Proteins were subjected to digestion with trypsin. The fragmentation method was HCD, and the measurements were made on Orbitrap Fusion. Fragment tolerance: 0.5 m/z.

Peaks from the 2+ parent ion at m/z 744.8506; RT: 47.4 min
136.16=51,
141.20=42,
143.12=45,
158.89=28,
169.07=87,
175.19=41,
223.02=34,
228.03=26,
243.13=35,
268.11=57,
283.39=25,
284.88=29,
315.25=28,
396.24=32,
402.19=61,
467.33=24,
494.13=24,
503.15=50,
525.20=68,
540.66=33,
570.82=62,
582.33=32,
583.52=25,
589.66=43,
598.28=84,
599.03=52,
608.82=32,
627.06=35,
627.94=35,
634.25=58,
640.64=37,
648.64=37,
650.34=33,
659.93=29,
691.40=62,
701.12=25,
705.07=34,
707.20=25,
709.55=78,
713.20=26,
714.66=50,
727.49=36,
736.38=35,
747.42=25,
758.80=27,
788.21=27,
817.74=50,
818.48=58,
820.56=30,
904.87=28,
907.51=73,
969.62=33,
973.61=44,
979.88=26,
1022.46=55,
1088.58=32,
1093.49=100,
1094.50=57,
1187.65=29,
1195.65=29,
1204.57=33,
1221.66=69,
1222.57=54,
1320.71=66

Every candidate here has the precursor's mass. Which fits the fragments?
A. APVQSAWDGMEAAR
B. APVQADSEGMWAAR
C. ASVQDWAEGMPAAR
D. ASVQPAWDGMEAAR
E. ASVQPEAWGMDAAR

B (APVQADSEGMWAAR).

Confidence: 0.99
Assigned peaks:
- y(1), 175.19
- y(4), 503.15
- y(5), 634.25
- y(6), 691.40
- y(7), 820.56
- y(8), 907.51
- y(9), 1022.46
- y(10), 1093.49
- y(11), 1221.66
- y(12), 1320.71
- y(13)^2, 709.55
- b(2), 169.07
- b(3), 268.11
- b(4), 396.24
- b(5), 467.33
- b(6), 582.33
- y(2)-18, 228.03
- a(2), 141.20
- Imm-W, 158.89
- y(10)+i, 1094.50
- y(11)+i, 1222.57